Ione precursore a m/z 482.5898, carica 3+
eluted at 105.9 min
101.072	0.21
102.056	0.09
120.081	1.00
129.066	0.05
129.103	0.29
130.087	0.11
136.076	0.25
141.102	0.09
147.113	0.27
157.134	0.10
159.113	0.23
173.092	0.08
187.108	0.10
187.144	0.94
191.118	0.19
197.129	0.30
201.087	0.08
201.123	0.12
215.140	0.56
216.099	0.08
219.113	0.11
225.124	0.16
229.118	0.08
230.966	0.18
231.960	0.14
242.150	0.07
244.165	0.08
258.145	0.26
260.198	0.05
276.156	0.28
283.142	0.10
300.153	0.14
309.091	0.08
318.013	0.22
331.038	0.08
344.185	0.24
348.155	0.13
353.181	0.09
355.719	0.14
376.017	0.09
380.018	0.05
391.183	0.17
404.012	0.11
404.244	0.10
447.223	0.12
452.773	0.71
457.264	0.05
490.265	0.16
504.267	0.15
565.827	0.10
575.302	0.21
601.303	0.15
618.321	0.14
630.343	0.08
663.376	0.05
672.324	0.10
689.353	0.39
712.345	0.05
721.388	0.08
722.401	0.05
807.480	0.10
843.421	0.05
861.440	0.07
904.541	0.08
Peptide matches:
1. TIEIQATNALDEK [0.99]
Calculated monoisotopic mass: 1444.7409 Da | Error: +4.6 ppm | Explained intensity: 42% | Protein match: Leucine zipper transcription factor-like protein 1 (LZTFL1, Q9NQ48) | Location: 170-182
Labelled peaks: 147.11 y1+; 276.16 y2+; 391.18 y3+; 504.27 y4+; 575.30 y5+; 689.35 y6+; 861.44 y8+; 215.14 b2+; 344.19 b3+; 457.26 b4+; 129.10 y1-H2O+; 130.09 y1-NH3+; 258.15 y2-H2O+; 672.32 y6-NH3+; 843.42 y8-H2O+; 197.13 b2-H2O+; 187.14 a2+; 101.07 imm. Q; 102.06 imm. E
Likely also present: FAEVYFAQSQQK [z=3] - 219.11 b2+; 348.16 b3+; 447.22 b4+; 490.27 y4+; 618.32 y5+

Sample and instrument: Source organism: Homo sapiens. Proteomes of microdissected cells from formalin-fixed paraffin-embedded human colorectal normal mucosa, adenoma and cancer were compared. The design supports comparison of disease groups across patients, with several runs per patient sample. Sample conditions: material: colorectal tissue, microdissected cells (FFPE); clinical group: adenoma. The peptides result from digestion with trypsin. The spectra were recorded with HCD fragmentation.